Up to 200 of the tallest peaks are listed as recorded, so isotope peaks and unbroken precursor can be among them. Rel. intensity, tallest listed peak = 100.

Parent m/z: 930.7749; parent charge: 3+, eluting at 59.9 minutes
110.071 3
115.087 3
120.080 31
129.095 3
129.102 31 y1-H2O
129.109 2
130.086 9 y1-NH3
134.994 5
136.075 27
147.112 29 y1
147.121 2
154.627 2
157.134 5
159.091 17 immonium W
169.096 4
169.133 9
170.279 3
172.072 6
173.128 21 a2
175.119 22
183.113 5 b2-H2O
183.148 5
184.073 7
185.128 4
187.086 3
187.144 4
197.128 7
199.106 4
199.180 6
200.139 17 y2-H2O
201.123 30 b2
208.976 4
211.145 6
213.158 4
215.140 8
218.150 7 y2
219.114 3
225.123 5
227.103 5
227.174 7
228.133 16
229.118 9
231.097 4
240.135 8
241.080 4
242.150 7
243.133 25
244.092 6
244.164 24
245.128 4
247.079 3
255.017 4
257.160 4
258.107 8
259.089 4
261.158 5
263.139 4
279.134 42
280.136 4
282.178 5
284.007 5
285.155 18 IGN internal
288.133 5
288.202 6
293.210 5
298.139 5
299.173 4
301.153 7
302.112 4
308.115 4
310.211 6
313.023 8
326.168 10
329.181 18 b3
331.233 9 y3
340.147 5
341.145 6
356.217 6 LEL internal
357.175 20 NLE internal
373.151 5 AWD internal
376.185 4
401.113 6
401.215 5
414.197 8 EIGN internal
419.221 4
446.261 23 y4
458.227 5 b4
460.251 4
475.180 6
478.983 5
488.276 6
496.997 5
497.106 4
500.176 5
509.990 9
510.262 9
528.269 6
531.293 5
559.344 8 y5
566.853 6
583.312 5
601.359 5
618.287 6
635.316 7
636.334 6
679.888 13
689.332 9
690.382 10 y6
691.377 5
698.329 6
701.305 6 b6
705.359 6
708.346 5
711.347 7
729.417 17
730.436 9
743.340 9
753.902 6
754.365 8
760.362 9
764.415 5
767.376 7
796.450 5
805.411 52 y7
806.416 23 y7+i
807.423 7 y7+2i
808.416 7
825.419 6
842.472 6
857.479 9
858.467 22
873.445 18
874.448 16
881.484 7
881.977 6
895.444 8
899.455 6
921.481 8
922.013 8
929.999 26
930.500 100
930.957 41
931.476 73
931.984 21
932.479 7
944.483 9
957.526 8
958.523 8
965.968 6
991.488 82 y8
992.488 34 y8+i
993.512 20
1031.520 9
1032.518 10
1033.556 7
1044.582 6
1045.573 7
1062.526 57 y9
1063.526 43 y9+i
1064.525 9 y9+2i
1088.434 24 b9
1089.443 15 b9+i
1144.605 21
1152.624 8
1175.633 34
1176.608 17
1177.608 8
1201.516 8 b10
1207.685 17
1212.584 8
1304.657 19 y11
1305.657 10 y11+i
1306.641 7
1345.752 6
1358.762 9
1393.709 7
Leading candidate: SLQENEEEEIGNLELAWDMLDLAK isolated at M+1
Estimated confidence: probable, 90%
Matched intensity: 34%
Bond coverage: 16 of 23
Neutral mass: 2789.303 Da (M+1 peak)

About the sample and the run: This sample is of Homo sapiens origin. For digestion, trypsin was used. The experiment used HCD for fragmentation.